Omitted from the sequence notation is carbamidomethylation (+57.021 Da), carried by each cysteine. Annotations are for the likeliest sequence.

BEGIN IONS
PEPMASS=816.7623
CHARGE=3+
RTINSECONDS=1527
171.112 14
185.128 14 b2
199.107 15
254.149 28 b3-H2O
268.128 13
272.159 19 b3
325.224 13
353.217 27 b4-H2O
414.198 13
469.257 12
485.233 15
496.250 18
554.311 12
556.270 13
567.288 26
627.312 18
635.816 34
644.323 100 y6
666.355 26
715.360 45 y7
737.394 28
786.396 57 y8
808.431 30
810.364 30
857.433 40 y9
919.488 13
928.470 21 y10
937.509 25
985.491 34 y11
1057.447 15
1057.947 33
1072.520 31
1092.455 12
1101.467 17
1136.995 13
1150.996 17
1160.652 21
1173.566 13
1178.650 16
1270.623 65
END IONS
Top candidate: LASVPAGGGAVAVAAP(ox)TGGAAAAPAAEEK - unlikely, 20% or LASVP(ox)AGGGAVAVAAPTGGAAAAPAAEEK - unlikely, 15% or anything else - likely, 65%
Too few site-determining ions to place the modification firmly.

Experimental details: Source species: Nicotiana benthamiana. Sample details: material: leaf. Proteolysis was carried out with trypsin. Data were collected with HCD fragmentation on Q Exactive.